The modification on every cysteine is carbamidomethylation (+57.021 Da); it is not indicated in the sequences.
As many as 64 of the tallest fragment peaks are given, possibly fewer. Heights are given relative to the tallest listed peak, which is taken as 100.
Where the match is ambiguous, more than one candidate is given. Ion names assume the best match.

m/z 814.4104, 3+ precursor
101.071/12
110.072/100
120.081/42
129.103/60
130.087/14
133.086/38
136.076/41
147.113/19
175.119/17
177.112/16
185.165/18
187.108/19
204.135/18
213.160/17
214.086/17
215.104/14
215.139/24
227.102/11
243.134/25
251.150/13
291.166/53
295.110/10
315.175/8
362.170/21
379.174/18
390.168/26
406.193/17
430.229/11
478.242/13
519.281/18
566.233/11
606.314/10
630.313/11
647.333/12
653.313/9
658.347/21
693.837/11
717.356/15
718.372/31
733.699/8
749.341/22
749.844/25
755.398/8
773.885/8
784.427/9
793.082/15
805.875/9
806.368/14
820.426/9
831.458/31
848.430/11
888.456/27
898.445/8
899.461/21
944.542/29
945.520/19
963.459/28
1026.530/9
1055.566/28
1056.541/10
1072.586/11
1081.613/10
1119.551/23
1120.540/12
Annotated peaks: [(147.113, "y1 +K"), (204.135, "y2 +G"), (291.166, "y3 +S"), (406.193, "y4 +D"), (519.281, "y5 +L"), (647.333, "y6 +Q"), (718.372, "y7 +A"), (831.458, "y8 +L"), (944.542, "y9 +L"), (755.398, "y14(2+)"), (888.456, "y16(2+) +HE"), (1026.530, "y18(2+) +YL"), (733.699, "y19(3+) +M[Oxidation]"), (243.134, "b2 +LE"), (390.168, "b3 +M[Oxidation]"), (749.341, "b12(2+)"), (1119.551, "b19(2+)"), (129.103, "y1-18"), (130.087, "y1-17"), (187.108, "y2-17"), (630.313, "y6-17"), (1055.566, "y10-17"), (215.139, "a2"), (362.170, "a3"), (793.082, "parent-64(3+)"), (251.150, "int LH"), (101.071, "immonium Q"), (110.072, "immonium H"), (136.076, "immonium Y"), (749.844, "b12(2+) 13C")]
Match: LEM[Oxidation]YLHEAQTHQLLAQLDSGK (confidence 0.99)
Molecular formula: C106H169N29O35S; Mass error: +1.5 ppm; Backbone bonds with an ion: 13 of 20; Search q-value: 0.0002; Measured neutral mass: 2440.209 Da; Residues the ladder does not order: L1-E2, Y4-L5, H6-E7, A8-Q12

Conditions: Cleavage enzyme: trypsin. MS/MS on Q Exactive HF, fragmentation by HCD.